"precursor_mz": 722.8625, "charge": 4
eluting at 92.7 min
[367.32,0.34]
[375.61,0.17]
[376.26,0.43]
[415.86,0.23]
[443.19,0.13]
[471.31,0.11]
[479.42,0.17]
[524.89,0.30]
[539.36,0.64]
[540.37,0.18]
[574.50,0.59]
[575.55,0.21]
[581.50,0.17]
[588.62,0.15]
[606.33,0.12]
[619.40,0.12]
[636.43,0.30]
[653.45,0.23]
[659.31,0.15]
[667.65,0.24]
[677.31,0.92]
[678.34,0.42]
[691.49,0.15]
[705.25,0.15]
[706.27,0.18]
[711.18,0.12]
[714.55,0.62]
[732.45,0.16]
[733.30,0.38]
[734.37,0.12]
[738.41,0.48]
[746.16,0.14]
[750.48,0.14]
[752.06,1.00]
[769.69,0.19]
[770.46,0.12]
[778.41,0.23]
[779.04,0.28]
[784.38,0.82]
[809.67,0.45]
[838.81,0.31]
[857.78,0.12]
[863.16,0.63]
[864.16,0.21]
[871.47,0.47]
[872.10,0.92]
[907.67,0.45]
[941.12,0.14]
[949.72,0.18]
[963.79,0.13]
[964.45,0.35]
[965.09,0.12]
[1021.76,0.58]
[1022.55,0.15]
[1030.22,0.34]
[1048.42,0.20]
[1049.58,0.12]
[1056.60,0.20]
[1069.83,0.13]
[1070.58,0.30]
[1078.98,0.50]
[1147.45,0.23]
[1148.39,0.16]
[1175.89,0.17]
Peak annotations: none
Sequences that fit: no peptide assigned
Neutral mass: 2887.421 Da

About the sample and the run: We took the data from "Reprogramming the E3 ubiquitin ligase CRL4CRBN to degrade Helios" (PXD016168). The sample material stems from Homo sapiens. Recorded for this sample: run type: fraction series; strain: Jurkat; material: cells; health: T-cell acute lymphoblastic leukemia cell line; time: 4 hours; tmt channels: vehicle (DMSO) x3, ALV1 1 µM, ALV2 1 µM; fraction: 1. Proteins were digested with trypsin. Acquisition details: instrument Orbitrap Fusion Lumos, fragmentation CID. Fragment masses are of low resolution, good to about 0.5 m/z.